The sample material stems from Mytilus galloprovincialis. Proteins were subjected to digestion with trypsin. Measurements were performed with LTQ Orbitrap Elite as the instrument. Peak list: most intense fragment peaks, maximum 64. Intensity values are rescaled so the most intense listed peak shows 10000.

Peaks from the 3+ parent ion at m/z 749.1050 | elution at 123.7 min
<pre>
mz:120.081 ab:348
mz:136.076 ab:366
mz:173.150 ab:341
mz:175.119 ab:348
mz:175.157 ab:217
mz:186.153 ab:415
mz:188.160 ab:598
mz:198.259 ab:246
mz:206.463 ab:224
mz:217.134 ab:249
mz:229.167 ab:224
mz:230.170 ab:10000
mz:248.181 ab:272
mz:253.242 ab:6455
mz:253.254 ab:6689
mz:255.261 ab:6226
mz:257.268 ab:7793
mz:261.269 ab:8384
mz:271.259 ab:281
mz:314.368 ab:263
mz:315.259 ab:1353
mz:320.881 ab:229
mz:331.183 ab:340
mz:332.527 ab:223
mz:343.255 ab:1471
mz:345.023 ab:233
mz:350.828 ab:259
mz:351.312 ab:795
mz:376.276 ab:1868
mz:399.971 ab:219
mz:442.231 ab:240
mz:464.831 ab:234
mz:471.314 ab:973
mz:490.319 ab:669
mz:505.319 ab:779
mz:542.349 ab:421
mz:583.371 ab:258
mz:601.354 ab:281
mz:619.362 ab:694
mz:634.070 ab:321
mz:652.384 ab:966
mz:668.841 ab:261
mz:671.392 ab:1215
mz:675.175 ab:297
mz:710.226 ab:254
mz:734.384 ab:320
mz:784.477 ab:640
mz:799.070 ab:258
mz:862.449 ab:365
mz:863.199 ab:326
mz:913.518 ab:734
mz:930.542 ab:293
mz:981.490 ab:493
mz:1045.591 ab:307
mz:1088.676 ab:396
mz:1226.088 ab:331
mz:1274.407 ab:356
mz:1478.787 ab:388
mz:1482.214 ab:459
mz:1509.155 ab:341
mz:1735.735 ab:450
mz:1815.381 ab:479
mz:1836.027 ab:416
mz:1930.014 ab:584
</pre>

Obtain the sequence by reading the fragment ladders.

Precursor: m/z 749.1050; charge: 3+; neutral mass: 2244.293 Da.

Reading the y ions from the C-terminus, with water plus a proton (19.018) as the start:
y1 376.276: +357.258 = K(+229.16)
y2 490.319: +114.043 = N
y3 619.362: +129.043 = E
y4 734.384: +115.022 = D
y5 862.449: +128.065 = Q
The gap from the last y ion to the whole peptide (MH+) is 1382.85, which corresponds to a gap that this step does not resolve

b series, N-terminal end first, starting from the mass of a proton (1.007):
b1 343.255: +342.248 = L/I with the terminal +229.16
b2 471.314: +128.059 = Q
b3 542.349: +71.035 = A
b4 671.392: +129.043 = E
b5 784.477: +113.085 = L/I
b6 913.518: +129.041 = E

Between the cleavages of b 913.518 and y 862.449, by the precursor mass: 470.34 = perhaps K(+229.16) + L/I (order unknown)

So far the sequence reads [+229.1629]-LQAELE[gap 470.34]QDENK[+229.1629], with masses in place of the unread parts. Mass does not tell L from I, so L stands for either.

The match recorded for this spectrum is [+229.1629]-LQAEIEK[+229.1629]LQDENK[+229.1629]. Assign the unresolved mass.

K[+229.1629]L weighs 470.342, for the gap of 470.34.
The whole peptide comes to 2244.293 Da, against 2244.293 measured.

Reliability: 99%
Marked peaks: whole tag (230.170), y1 (376.276), b1 (343.255), a1 (315.259), b4 (671.392), b2 (471.314), b6 (913.518), y3 (619.362), y2 (490.319), b5 (784.477), b3 (542.349), y5 (862.449), y4 (734.384), y3-H2O (601.354)